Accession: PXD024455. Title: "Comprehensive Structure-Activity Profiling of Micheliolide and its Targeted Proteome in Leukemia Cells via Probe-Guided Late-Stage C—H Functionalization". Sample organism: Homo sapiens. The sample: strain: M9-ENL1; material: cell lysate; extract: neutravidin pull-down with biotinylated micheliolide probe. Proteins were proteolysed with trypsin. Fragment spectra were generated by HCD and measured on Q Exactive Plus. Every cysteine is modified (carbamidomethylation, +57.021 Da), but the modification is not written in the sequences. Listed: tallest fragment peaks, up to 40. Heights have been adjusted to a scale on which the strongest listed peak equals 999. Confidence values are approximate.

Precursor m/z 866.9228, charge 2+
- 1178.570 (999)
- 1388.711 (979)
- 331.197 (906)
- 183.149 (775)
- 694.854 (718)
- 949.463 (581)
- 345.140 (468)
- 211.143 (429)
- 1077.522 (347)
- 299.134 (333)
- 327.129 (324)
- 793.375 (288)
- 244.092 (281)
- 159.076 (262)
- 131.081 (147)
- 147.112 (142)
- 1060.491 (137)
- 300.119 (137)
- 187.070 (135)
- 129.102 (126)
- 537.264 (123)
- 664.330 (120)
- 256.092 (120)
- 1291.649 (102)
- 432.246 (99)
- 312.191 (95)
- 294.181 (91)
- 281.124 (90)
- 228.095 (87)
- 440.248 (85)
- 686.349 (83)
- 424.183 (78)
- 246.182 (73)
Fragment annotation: 129.102 is y1-H2O | 147.112 is y1 | 159.076 is a2 | 183.149 is internal-PI-CO | 187.070 is b2 | 211.143 is internal-PI | 244.092 is b3 | 294.181 is internal-TPI-H2O | 312.191 is internal-TPI | 327.129 is b4-H2O | 331.197 is y3 | 345.140 is b4 | 424.183 is b5-H2O | 432.246 is y4 | 440.248 is internal-PITQ | 537.264 is b6-H2O | 664.330 is y6 | 686.349 is y13-NH3 2+ | 694.854 is y13 2+ | 793.375 is y7 | 949.463 is y9 | 1060.491 is y10-NH3 | 1077.522 is y10 | 1178.570 is y11 | 1291.649 is y12 | 1388.711 is y13
Best match: ADGTPITQGVEMTTPSK - firm
Elemental formula: C72H121N19O28S
Monoisotopic mass: 1731.8349 Da
Matched intensity: 90%
Species: Homo sapiens
Precursor neutral mass: 1731.831 Da
Order not shown by the fragments: A1-D2, G9-V10, M12-T13, P15-S16